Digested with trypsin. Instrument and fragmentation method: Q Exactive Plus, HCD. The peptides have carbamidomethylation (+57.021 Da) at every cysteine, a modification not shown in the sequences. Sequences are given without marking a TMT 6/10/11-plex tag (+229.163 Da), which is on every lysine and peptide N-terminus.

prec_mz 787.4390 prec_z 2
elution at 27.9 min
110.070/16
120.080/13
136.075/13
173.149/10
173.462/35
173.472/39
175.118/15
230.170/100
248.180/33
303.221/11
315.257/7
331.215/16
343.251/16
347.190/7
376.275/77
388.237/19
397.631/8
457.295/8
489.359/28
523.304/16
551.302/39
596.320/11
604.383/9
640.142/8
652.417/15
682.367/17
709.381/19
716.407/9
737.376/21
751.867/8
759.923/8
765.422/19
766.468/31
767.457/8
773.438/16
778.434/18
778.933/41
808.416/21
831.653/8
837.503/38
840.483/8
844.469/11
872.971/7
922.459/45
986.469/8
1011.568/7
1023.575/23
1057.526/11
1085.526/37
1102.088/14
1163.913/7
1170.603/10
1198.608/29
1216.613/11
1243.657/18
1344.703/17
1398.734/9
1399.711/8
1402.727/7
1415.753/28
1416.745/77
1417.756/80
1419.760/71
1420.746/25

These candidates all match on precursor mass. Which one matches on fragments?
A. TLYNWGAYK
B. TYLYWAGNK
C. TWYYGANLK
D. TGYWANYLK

Selected: D, TGYWANYLK.

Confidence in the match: 99%
Peak identities: y1 = 376.275, y2 = 489.359, y3 = 652.417, y4 = 766.468, y5 = 837.503, y6 = 1023.575, y8 = 1243.657, b1 = 331.215, b2 = 388.237, b3 = 551.302, b4 = 737.376, b5 = 808.416, b6 = 922.459, b7 = 1085.526, b8 = 1198.608, a1 = 303.221, a3 = 523.304, a4 = 709.381, a7 = 1057.526, a8 = 1170.603, precursor-H2O 2+ = 778.434, precursor-NH3 2+ = 778.933, imm Y = 136.075, whole tag = 230.170